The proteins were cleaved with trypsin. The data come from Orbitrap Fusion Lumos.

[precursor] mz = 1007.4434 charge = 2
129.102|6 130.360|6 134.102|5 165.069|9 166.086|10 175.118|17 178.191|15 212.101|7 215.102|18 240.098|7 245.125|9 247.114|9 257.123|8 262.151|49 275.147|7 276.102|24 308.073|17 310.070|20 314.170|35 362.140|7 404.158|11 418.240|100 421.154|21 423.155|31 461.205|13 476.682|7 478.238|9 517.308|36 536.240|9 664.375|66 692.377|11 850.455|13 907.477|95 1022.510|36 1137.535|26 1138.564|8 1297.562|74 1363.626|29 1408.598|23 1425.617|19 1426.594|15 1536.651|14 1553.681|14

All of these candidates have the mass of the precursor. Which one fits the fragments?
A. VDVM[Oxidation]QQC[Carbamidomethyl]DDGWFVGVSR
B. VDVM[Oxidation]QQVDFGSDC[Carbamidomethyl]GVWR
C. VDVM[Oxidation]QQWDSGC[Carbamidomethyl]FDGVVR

Answer: A (VDVM[Oxidation]QQC[Carbamidomethyl]DDGWFVGVSR). Ion types: b and y; matched: 15 for A, 7 for B and 8 for C.

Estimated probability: 99%
Fragment annotation:
| m/z | ion |
|---|---|
| 175.12 | y1+ |
| 262.15 | y2+ |
| 418.24 | y4+ |
| 517.31 | y5+ |
| 664.38 | y6+ |
| 850.46 | y7+ |
| 907.48 | y8+ |
| 1022.51 | y9+ |
| 1137.54 | y10+ |
| 1297.56 | y11+ |
| 1425.62 | y12+ |
| 1553.68 | y13+ |
| 215.10 | b2+ |
| 314.17 | b3+ |
| 461.21 | b4+ |
| 245.13 | y2-NH3+ |
| 1408.60 | y12-NH3+ |
| 1536.65 | y13-NH3+ |
| 257.12 | QQ internal |
| 276.10 | M[Oxidation]Q internal |
| 362.14 | DVM[Oxidation] internal |
| 404.16 | M[Oxidation]QQ internal |